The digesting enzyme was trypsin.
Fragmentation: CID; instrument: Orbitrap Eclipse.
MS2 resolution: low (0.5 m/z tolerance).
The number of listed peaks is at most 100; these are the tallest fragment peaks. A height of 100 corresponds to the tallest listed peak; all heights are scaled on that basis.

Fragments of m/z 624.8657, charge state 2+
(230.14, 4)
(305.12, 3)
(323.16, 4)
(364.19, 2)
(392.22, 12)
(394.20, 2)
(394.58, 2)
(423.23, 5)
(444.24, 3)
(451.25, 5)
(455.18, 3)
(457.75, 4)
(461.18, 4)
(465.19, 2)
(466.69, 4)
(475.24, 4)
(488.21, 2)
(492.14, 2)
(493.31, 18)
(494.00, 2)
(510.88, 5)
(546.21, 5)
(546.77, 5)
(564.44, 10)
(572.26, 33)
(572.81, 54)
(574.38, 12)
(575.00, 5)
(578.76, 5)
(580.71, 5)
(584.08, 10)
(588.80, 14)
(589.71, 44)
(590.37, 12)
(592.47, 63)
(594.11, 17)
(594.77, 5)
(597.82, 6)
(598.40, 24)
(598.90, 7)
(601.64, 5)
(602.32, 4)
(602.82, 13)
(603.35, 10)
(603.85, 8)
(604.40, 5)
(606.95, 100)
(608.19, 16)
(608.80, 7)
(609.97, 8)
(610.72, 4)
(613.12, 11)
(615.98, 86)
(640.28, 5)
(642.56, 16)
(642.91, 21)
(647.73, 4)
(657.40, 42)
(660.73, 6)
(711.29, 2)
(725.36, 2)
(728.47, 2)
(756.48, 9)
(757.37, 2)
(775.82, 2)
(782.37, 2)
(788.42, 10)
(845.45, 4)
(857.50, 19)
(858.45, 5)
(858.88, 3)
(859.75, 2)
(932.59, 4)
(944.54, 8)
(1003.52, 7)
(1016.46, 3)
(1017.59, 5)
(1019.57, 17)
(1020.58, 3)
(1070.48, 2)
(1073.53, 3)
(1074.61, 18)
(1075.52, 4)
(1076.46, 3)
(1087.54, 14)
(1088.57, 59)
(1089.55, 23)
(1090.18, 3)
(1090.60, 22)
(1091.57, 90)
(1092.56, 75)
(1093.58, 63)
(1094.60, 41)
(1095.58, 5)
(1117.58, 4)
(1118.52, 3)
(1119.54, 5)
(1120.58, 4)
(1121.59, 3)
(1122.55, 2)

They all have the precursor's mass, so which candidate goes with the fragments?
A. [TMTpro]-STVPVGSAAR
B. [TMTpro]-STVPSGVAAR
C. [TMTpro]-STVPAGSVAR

Option A: [TMTpro]-STVPVGSAAR.

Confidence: 0.99
Fragment annotation:
- y5, 461.18
- y7 +PV, 657.40
- y8 +V, 756.48
- y9 +T, 857.50
- b1 +[TMTpro]-S, 392.22
- b2 +T, 493.31
- b3 +V, 592.47
- b5 +PV, 788.42
- b6 +G, 845.45
- b7 +S, 932.59
- b8 +A, 1003.52
- b9 +A, 1074.61
- y5-NH3, 444.24
- b2-H2O, 475.24
- b3-H2O, 574.38
- a3, 564.44
- parent-H2O++, 615.98
- y8 iso1, 757.37
- y9 iso1, 858.45
- b9 iso1, 1075.52